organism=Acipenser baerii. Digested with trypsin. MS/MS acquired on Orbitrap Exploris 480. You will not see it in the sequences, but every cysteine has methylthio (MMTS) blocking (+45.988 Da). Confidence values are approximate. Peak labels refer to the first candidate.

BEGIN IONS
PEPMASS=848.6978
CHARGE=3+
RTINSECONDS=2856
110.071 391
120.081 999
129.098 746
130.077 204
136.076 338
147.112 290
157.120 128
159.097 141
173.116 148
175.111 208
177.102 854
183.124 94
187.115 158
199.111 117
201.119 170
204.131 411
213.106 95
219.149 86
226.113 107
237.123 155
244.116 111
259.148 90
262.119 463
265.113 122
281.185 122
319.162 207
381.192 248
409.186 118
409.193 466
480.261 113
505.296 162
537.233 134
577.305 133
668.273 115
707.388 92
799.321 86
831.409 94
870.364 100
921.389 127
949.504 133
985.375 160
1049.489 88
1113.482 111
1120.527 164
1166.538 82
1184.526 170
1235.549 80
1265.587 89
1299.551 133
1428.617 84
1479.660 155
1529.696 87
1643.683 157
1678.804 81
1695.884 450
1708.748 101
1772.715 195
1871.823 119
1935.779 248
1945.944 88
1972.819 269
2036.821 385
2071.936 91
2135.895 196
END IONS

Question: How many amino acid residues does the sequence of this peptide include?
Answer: Residue count: 23.

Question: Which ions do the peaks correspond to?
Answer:
- y1, 147.11
- y2, 204.13
- y3, 319.16
- y5, 537.23
- y6, 668.27
- y7, 799.32
- y8, 870.36
- y9, 985.38
- y10, 1113.48
- y11, 1184.53
- y12, 1299.55
- y15, 1643.68
- y16, 1772.72
- y17, 1935.78
- y18, 2036.82
- y19, 2135.90
- b3, 262.12
- b4, 409.19
- y18-CH4SO, 1972.82
- a2, 177.10
- a4, 381.19
- imm F, 120.08
- imm Y, 136.08

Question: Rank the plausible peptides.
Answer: GFGFVTYENTEDAKDAMMAM[Oxidation]N[Deamidated]GK [95%]

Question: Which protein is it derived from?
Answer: Cold-inducible RNA-binding protein (EOD39_14142, A0A662YNB1, Acipenser ruthenus), residues 47 to 69 (other genes whose proteins hold it: 1).

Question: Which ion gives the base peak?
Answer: The signal at m/z 120.081 is annotated imm F: the immonium ion of phenylalanine.

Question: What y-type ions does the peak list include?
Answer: y1, y2, y3, y5, y6, y7, y8, y9, y10, y11, y12, y15, y16, y17, y18 and y19.